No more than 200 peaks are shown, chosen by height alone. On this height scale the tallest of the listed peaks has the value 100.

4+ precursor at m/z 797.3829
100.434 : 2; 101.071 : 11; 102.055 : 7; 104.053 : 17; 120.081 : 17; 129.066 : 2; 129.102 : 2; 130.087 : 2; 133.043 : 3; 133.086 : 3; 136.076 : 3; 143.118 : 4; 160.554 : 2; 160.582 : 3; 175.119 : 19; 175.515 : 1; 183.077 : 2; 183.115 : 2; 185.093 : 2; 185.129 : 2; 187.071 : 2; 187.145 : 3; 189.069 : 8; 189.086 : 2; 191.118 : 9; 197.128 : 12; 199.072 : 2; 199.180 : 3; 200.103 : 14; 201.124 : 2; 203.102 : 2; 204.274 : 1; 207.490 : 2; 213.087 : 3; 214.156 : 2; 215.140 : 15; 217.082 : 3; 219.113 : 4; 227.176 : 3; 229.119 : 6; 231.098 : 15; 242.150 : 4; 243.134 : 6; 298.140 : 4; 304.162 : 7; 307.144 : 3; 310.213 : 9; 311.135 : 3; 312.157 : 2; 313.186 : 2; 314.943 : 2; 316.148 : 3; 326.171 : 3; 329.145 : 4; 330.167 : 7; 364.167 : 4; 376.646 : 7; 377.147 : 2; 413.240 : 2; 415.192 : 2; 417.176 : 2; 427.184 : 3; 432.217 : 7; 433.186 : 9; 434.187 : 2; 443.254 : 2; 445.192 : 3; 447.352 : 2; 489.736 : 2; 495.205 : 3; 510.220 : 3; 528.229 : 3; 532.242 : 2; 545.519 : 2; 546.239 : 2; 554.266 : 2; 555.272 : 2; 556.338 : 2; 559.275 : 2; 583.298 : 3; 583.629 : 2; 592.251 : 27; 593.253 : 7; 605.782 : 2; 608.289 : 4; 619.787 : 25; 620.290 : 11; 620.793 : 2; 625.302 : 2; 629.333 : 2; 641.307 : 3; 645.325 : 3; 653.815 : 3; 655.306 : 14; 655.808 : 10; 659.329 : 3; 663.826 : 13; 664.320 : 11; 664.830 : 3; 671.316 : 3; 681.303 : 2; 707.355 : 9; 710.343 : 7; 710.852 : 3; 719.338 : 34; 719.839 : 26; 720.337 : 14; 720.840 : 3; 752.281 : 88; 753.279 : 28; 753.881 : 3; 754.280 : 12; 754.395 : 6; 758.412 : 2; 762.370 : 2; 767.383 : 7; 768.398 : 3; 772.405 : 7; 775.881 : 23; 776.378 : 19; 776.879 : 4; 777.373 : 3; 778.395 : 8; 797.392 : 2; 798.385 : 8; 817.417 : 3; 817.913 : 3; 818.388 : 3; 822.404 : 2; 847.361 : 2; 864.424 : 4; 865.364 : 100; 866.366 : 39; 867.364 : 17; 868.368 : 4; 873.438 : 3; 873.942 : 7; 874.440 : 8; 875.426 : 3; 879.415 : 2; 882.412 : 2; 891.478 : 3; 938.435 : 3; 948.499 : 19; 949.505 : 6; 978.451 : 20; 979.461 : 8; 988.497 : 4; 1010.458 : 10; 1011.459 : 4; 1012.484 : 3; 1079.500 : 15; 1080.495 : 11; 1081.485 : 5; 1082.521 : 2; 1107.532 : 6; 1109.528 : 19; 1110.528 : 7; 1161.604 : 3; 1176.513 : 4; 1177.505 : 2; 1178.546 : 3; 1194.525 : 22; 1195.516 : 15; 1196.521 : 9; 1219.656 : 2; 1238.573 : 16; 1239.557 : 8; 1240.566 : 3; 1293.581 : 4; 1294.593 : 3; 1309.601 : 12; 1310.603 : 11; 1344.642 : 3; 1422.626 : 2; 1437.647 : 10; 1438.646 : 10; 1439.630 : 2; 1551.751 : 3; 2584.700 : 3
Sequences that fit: {"MGIDLVHDEVEAQLLTEVDTILC(cam)C(cam)QER": 0.99}
PTMs: carbamidomethylation on C23 and carbamidomethylation on C24
Formula: C133H220N36O48S3
Monoisotopic mass: 3185.5043 Da
Error: -0.6 ppm
Matched intensity: 70%
Backbone bonds with an ion: 20 of 26
Source protein: Tektin-3 (TEKT3, Q9BXF9)
Order not fixed by the main ion series: M1-G2, I3-D4, L5-V6, H7-E9, L15-T16
Assignments: 101.071 -> imm(Q), 102.055 -> imm(E), 104.053 -> imm(M), 133.043 -> imm(C(cam)), 175.119 -> y1, 187.145 -> int. LT-CO, 189.069 -> b2, 189.086 -> int. DT-CO, 197.128 -> int. LT-H2O, 199.072 -> int. DT-H2O, 199.180 -> int. LL-CO, 200.103 -> int. AQ, 201.124 -> int. ID-CO, 203.102 -> int. TE-CO, 213.087 -> int. TE-H2O, 214.156 -> int. QL-CO, 215.140 -> int. LT, 217.082 -> int. DT, 227.176 -> int. LL, 229.119 -> int. ID, 231.098 -> int. TE, 242.150 -> int. QL, 298.140 -> int. VDT-H2O, 304.162 -> y2, 311.135 -> int. EAQ-H2O, 312.157 -> int. TEV-H2O, 313.186 -> int. AQL, 316.148 -> int. VDT, 329.145 -> int. EAQ, 330.167 -> int. TEV, 376.646 -> y5^2, 377.147 -> y5^2 iso1, 415.192 -> y3-NH3, 417.176 -> b4, 432.217 -> y3, 433.186 -> y6^2, 445.192 -> int. TEVD, 555.272 -> b10^2, 592.251 -> y4, 593.253 -> y4 iso1, 619.787 -> b11^2, 620.290 -> b11^2 iso1, 620.793 -> b11^2 iso2, 629.333 -> b6, 655.306 -> b12^2, 655.808 -> b12^2 iso1, 719.338 -> b13^2, 719.839 -> b13^2 iso1, 720.337 -> b13^2 iso2, 720.840 -> b13^2 iso3, 752.281 -> y5, 753.279 -> y5 iso1, 754.280 -> y5 iso2, 775.881 -> b14^2, 776.378 -> b14^2 iso1, 776.879 -> b14^2 iso2, 847.361 -> y6-H2O, 865.364 -> y6, 866.366 -> y6 iso1, 867.364 -> y6 iso2, 868.368 -> y6 iso3, 873.942 -> b16-H2O^2, 874.440 -> b16-H2O^2 iso1, 875.426 -> y14^2, 978.451 -> y7, 979.461 -> y7 iso1, 988.497 -> b18-NH3^2, 1010.458 -> b9, 1011.459 -> b9 iso1, 1079.500 -> y8, 1080.495 -> y8 iso1, 1109.528 -> b10, 1110.528 -> b10 iso1, 1176.513 -> y9-H2O, 1194.525 -> y9, 1238.573 -> b11, 1293.581 -> y10, 1294.593 -> y10 iso1, 1309.601 -> b12, 1310.603 -> b12 iso1, 1422.626 -> y11

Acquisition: The sample derives from Homo sapiens. Recorded for this sample: material: ejaculated spermatozoa. Protein digestion was performed with trypsin. Fragmentation | HCD.